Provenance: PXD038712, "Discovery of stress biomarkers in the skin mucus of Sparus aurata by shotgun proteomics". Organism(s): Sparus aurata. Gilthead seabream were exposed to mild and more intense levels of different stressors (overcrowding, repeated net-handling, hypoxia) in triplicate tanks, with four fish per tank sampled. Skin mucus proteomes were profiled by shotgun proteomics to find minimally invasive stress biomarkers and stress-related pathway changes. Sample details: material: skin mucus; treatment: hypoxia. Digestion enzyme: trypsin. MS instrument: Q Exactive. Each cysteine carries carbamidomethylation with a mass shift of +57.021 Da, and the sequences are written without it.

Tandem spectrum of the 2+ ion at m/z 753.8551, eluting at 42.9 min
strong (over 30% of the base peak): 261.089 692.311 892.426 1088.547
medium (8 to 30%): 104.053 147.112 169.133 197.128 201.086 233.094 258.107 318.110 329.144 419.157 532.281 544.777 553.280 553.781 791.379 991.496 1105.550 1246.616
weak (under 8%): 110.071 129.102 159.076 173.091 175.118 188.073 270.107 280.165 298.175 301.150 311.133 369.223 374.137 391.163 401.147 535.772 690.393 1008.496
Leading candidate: MEGTPVTVCGTGAAR 0.99
Mods: only the fixed ones
Chemical formula: C60H103N19O22S2
Theoretical neutral mass: 1505.6966 Da
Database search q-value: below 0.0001
Protein: GDP-L-fucose synthase (GFUS, A0A671UV42)
Position in protein: 275-289
Protein's organism: Sparus aurata
Neutral mass: 1505.696 Da
Marked peaks:
175.118 → y1 +R
532.281 → y6
692.311 → y7 +C
791.379 → y8 +V
892.426 → y9 +T
991.496 → y10 +V
1088.547 → y11 +P
544.777 → y11^2
1246.616 → y13 +GT
261.089 → b2 +ME
318.110 → b3 +G
419.157 → b4 +T
535.772 → y11-H2O^2
401.147 → b4-H2O
233.094 → a2
391.163 → a4
159.076 → int. GT
169.133 → int. PV-CO
197.128 → int. PV
280.165 → int. TPV-H2O
298.175 → int. TPV
301.150 → int. TGAA
104.053 → immonium M